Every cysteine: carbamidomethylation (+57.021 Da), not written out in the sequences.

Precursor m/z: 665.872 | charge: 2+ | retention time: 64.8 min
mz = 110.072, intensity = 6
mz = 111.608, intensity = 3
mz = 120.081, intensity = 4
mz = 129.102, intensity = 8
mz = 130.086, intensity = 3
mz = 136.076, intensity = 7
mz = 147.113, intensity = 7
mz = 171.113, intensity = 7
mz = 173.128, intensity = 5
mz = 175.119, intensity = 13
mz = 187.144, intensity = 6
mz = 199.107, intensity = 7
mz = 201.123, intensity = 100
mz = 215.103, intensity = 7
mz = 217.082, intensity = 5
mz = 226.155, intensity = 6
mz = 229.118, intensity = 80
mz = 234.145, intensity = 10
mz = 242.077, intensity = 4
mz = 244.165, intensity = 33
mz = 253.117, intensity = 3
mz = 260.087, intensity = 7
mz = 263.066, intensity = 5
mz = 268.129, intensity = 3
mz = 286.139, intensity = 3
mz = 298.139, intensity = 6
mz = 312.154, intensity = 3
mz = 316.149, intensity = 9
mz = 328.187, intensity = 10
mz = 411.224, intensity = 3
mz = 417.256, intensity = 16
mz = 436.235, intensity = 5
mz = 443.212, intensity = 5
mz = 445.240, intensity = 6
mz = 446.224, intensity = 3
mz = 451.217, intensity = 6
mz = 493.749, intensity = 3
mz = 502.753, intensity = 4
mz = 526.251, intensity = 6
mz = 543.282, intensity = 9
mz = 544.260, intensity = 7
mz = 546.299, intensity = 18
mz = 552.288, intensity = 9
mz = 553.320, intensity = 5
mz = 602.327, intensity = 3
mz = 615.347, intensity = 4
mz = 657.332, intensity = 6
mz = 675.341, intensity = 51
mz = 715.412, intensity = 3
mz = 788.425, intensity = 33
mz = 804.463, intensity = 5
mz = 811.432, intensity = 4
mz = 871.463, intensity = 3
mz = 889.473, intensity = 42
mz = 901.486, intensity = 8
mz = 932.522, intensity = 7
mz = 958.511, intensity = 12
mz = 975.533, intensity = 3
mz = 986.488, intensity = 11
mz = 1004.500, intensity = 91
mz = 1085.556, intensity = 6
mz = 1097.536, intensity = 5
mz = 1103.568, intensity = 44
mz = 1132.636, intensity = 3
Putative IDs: {"TPSLQGQVYIPK": "90%"}
Mods: none | Formula: C61H99N15O18 | Theoretical neutral mass: 1329.7293 Da | Matched intensity: 13% | Backbone bonds with an ion: 8 of 11 | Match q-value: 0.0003 | Organism: Phaffia rhodozyma | Neutral mass: 1329.729 Da | Stretches of unproven order: G6-V8, Y9-I10
Peak identities: 129.102: y1-H2O, 130.086: y1-NH3, 136.076: immonium Y, 147.113: y1, 171.113: a2, 199.107: b2, 226.155: y2-H2O, 244.165: y2, 268.129: b3-H2O, 286.139: b3, 615.347: y11++, 804.463: y7, 811.432: b8, 932.522: y8, 1132.636: y10

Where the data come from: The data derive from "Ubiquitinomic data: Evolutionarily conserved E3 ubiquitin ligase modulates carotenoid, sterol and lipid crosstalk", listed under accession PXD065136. Sample origin: Phaffia rhodozyma. Sample conditions: strain: CBS 6938; material: cells; time: 12 h culture; extract: K-ε-GG ubiquitin remnant peptide enrichment. The protein sample was treated with trypsin for digestion. Precursors were fragmented using HCD; instrument: Q Exactive HF-X.